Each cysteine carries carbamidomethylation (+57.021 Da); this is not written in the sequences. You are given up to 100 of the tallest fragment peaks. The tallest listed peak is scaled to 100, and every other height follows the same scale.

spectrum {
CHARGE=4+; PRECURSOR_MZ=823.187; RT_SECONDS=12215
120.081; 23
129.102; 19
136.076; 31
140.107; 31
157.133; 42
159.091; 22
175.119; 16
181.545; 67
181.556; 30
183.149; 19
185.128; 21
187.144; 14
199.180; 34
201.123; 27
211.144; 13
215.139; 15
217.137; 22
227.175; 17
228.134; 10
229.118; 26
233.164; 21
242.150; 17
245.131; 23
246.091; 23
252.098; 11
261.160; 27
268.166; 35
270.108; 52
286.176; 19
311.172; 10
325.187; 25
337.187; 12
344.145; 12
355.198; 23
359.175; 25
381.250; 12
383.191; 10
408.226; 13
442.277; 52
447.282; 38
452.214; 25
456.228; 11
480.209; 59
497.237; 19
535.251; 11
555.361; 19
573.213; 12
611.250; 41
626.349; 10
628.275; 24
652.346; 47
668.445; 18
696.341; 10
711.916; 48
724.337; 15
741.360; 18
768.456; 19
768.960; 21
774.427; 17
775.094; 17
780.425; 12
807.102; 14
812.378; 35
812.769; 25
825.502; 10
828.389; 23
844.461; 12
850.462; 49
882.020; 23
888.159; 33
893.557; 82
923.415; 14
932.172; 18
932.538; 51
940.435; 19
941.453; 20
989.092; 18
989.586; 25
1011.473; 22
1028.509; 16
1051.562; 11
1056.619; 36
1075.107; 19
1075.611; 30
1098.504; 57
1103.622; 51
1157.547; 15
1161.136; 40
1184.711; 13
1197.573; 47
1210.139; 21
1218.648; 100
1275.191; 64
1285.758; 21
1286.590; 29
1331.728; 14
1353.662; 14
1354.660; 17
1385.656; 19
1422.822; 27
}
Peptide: DGPLNMILDDGGDLTNLIHTKYPQLLPGIR
Conf.: very high, 99%
Modified residues: none
Chemical formula: C146H237N39O45S
Monoisotopic mass: 3288.7176 Da
Share of listed intensity explained: 65%
Bond coverage: 22 of 29
Stretches of unproven order: D1-P3, G12-D13, N16-L17, P23-Q24, P27-I29
Annotated peaks: 175.119 is y1, 442.277 is y4, 555.361 is y5, 668.445 is y6, 893.557 is y8, 447.282 is y8++, 1056.619 is y9, 1184.711 is y10, 1285.758 is y11, 1422.822 is y12, 711.916 is y12++, 768.456 is y13++, 882.020 is y15++, 932.538 is y16++, 989.092 is y17++, 1075.107 is y19++, 1103.622 is y20++, 1161.136 is y21++, 774.427 is y21+++, 1218.648 is y22++, 812.769 is y22+++, 1275.191 is y23++, 850.462 is y23+++, 1331.728 is y24++, 888.159 is y24+++, 270.108 is b3, 383.191 is b4, 497.237 is b5, 628.275 is b6, 741.360 is b7, 1210.139 is y22-NH3++, 252.098 is b3-H2O, 480.209 is b5-NH3, 611.250 is b6-NH3, 724.337 is b7-NH3, 355.198 is a4, 183.149 is int PL-CO, 187.144 is int LT-CO, 199.180 is int IL-CO, 201.123 is int LD-CO, 211.144 is int PL, 215.139 is int LT, 217.137 is int MI-CO, 227.175 is int IL, 228.134 is int LN, 229.118 is int LD, 242.150 is int QL, 245.131 is int MI, 246.091 is int NM, 268.166 is int GPL, 325.187 is int PLN, 344.145 is int LDD, 359.175 is int LNM, 381.250 is int LLPG, 456.228 is int PLNM, 136.076 is immonium Y, 768.960 is y13++ isotope, 989.586 is y17++ isotope, 1075.611 is y19++ isotope
Looks chimeric with: AITISSALQAGTVWVNCYGVVSAQCPFGGFK [z=4] - 185.128 is b2, 286.176 is b3, 408.226 is y4, 652.346 is y6, 812.378 is y7, 940.435 is y8, 1011.473 is y9, 1098.504 is y10, 1197.573 is y11, 1353.662 is y13

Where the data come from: Species in the dataset: Escherichia coli and Homo sapiens. Conditions of this sample: strain: A549; material: cells; treatment: no fixation; dose: 1 mM labeling reagent; time: 30 min labeling; medium: Ham's F-12K with 10% FBS. Digestion: trypsin. Spectra were acquired by HCD fragmentation; the instrument was Orbitrap Eclipse.